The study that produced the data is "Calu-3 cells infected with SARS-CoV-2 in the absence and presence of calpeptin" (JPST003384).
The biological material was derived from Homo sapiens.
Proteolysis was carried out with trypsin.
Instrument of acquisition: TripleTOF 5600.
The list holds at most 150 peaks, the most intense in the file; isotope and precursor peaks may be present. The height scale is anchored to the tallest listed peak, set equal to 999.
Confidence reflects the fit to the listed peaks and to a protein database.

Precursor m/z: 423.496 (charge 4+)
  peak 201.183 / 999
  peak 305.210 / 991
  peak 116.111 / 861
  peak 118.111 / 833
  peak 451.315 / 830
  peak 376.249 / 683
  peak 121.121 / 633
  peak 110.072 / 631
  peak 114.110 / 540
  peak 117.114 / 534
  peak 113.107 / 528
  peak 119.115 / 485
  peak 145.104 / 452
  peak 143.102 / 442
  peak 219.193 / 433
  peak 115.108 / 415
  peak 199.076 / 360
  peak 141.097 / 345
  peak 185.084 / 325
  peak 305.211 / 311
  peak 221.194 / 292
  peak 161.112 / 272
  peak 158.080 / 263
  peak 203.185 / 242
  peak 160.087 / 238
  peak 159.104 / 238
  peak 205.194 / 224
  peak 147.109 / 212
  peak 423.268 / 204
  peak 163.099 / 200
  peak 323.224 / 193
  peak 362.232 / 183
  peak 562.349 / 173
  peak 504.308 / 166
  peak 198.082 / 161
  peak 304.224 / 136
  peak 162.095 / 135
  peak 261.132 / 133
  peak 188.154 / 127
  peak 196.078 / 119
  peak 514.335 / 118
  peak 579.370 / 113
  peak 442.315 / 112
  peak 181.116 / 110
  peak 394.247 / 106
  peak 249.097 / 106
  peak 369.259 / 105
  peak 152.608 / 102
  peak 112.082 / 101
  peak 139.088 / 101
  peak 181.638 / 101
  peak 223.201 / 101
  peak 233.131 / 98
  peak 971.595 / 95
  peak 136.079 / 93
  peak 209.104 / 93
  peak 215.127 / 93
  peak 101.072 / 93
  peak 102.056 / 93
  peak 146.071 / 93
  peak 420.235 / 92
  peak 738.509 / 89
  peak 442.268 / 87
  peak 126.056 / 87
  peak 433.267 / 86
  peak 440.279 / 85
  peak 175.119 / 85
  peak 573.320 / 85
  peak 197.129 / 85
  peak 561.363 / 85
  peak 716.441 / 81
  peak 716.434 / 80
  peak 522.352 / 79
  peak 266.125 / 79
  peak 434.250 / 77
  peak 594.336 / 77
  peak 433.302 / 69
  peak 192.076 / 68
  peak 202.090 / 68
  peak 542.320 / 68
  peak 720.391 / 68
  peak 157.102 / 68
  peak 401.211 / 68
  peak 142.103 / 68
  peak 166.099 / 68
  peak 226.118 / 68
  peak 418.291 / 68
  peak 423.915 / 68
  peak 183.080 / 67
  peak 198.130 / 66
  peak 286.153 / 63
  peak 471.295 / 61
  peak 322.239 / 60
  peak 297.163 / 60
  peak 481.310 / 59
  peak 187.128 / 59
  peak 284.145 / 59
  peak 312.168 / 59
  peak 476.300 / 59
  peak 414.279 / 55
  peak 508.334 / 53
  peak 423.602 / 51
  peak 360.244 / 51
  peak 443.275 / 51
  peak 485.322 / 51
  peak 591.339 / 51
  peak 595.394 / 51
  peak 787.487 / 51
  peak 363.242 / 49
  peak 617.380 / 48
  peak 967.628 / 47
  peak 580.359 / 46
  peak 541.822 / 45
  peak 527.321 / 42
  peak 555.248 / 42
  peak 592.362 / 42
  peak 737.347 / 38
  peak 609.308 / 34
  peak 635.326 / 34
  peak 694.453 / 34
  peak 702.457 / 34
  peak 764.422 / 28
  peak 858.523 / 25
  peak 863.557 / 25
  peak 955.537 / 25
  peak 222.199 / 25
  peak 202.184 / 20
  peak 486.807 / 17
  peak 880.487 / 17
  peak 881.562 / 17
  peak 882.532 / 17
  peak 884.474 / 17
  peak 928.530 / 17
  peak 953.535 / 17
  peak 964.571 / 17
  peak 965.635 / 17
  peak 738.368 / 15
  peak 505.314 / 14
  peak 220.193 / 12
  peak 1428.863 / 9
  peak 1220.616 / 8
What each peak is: 451.315 is y1 +K(itraq8); 579.370 is y2 +Q; 716.434 is y3 +H; 394.247 is y4^2 +A; 858.523 is y5 +A; 971.595 is y6 +L; 594.336 is y8^2 +SE; 376.249 is b1 +(itraq8)-A; 504.308 is b2 +Q; 591.339 is b3 +S; 720.391 is b4 +E; 561.363 is y2-H2O; 562.349 is y2-NH3; 541.822 is y7-H2O^2; 573.320 is b3-H2O; 101.072 is imm. Q; 102.056 is imm. E; 110.072 is imm. H; 305.211 is cleaved tag; 113.107 is reporter ion; 114.110 is reporter ion; 115.108 is reporter ion; 116.111 is reporter ion; 117.114 is reporter ion; 118.111 is reporter ion; 119.115 is reporter ion; 121.121 is reporter ion; 505.314 is b2 13C
Sequence: (itraq8)-AQSELAAHQK(itraq8)
Reliability: 99%
Modifications: an iTRAQ 8-plex tag on the N-terminus and an iTRAQ 8-plex tag on K10
Theoretical neutral mass: 1689.9623 Da
Cleavages seen: 9 of 9
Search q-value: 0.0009
From protein: Proteasome subunit alpha type-1 (PSMA1, P25786)
Location: 52-61
Organism: Homo sapiens
Measured neutral mass: 1689.955 Da
Residues whose order the peaks leave open: none